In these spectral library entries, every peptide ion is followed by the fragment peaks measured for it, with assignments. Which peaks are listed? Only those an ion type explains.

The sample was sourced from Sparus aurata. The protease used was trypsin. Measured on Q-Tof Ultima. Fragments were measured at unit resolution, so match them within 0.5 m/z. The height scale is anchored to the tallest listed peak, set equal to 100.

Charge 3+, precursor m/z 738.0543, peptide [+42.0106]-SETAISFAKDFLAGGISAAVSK
mz:234.16 ab:23.7 y2
mz:241.10 ab:15.5 b2-H2O
mz:259.12 ab:15.7 b2
mz:332.17 ab:10.7 a3
mz:333.24 ab:19.7 y3
mz:342.15 ab:100.0 b3-H2O
mz:360.16 ab:19.4 b3
mz:386.24 ab:14.6 y4-H2O
mz:404.28 ab:19.6 y4
mz:413.20 ab:82.6 b4-H2O
mz:431.21 ab:53.7 b4
mz:457.27 ab:18.4 y5-H2O
mz:475.31 ab:27.8 y5
mz:526.30 ab:10.9 b5-H2O
mz:544.28 ab:16.7 b5
mz:562.36 ab:47.4 y6
mz:613.33 ab:26.0 b6-H2O
mz:614.35 ab:9.4 b6-H2O isotope
mz:618.39 ab:12.1 y13++ or y19+++
mz:631.32 ab:11.0 b6
mz:675.44 ab:17.6 y7
mz:732.48 ab:19.2 y8
mz:760.43 ab:24.4 b7-H2O or b15-H2O++
mz:772.46 ab:13.9 y9-NH3
mz:789.50 ab:53.6 y9
mz:790.51 ab:9.4 y9 isotope
mz:860.54 ab:34.8 y10
mz:973.66 ab:17.1 y11
mz:1092.60 ab:68.8 b10
mz:1239.66 ab:21.9 b11
mz:1240.64 ab:13.3 b11 isotope
Est. probability: 99%

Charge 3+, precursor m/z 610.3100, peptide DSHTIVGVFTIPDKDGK
mz:175.13 ab:17.8 a2
mz:203.13 ab:43.9 b2
mz:204.14 ab:22.3 y2
mz:301.16 ab:8.9 y3-H2O
mz:319.18 ab:40.4 y3
mz:322.13 ab:15.4 b3-H2O
mz:340.14 ab:30.7 b3
mz:405.19 ab:9.0 b8++
mz:423.18 ab:50.5 b4-H2O
mz:429.26 ab:14.0 y4-H2O
mz:441.19 ab:78.5 b4
mz:447.28 ab:38.2 y4
mz:526.28 ab:20.0 a5
mz:536.27 ab:52.3 b5-H2O
mz:544.29 ab:10.3 y5-H2O
mz:554.28 ab:33.0 b5
mz:562.31 ab:23.1 y5
mz:635.34 ab:15.1 b6-H2O
mz:641.36 ab:23.1 y6-H2O
mz:653.36 ab:26.8 b6
mz:659.37 ab:100.0 y6
mz:710.38 ab:54.2 b7
mz:772.44 ab:9.5 y7
mz:791.44 ab:16.0 b8-H2O
mz:809.45 ab:31.0 b8
Est. probability: 99%